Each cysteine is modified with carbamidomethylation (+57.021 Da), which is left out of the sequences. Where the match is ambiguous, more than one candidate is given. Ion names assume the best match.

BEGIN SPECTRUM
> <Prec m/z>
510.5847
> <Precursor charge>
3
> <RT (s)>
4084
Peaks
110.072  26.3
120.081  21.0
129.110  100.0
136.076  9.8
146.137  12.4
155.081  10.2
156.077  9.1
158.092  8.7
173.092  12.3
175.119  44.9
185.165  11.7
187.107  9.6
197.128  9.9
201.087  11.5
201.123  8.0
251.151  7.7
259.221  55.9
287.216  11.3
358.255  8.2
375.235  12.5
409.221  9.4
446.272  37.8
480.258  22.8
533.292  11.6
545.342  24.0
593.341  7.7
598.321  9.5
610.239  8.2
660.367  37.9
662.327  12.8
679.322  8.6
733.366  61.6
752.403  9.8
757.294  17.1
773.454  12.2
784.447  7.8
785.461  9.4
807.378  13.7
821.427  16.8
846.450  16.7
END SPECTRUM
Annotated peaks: {"175.119": "y(1)", "375.235": "y(3)", "446.272": "y(4)", "545.342": "y(5)", "660.367": "y(6)", "773.454": "y(7)", "757.294": "b(7)", "158.092": "y(1)-NH3", "610.239": "b(6)-H2O", "110.072": "immonium H"}
Top hit: MGHSNTEIDVASLR
Chance of being right: 0.90
Modified residues: none; Calculated monoisotopic mass: 1528.7304 Da; Precursor error: +1.2 ppm; Share of listed intensity explained: 30%; Cleavages seen: 6 of 13; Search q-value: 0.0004; Protein match: Adenosylhomocysteinase 3 (AHCYL2, Q96HN2); Protein positions: 478-491; Precursor neutral mass: 1528.732 Da; Cleavage: one end was not made by the enzyme

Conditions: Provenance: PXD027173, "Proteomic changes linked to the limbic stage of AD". Sample origin: Homo sapiens. Sample details: material: brain tissue, entorhinal cortex; clinical group: Alzheimer's disease (Braak stage III-IV); extract: NAS-d3 chemical acetylation, unenriched peptides (global proteome and acetylome). Protease used: trypsin. MS2 spectra: HCD, acquired on Q Exactive HF.